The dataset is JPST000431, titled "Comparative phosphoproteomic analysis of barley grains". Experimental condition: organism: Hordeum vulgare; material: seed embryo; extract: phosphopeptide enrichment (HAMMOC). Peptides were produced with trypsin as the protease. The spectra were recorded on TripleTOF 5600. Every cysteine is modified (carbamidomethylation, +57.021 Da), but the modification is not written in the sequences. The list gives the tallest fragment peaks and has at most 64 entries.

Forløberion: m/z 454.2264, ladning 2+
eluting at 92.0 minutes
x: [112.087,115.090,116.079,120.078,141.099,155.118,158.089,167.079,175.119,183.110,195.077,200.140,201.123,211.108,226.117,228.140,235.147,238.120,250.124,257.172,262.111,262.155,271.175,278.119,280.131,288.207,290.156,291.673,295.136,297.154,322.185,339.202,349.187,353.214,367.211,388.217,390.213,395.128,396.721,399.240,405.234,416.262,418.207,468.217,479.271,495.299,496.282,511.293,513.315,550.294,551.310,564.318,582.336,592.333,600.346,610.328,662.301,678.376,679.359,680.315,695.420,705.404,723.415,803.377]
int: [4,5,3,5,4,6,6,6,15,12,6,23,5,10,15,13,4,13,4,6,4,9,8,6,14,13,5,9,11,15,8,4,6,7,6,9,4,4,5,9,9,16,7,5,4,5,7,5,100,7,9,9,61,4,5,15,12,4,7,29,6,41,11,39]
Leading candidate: NLS(+79.97)PQIR 0.60; INS(+79.97)PQLR 0.30
The fragments do not clearly separate these candidates.
Observed mass: 906.438 Da
Interpreted peaks (top candidate):
mz,ion
112.087,immonium R-NH3
175.119,y1
200.140,a2
211.108,b2-NH3
226.117,internal PQ
271.175,y2-NH3
291.673,y5-H3PO4++
297.154,b3-H3PO4
339.202,internal PQI
399.240,y3-NH3
405.234,p-H3PO4++
416.262,y3
513.315,y4
582.336,y5-H3PO4
662.301,y5-H2O
680.315,y5
695.420,y6-H3PO4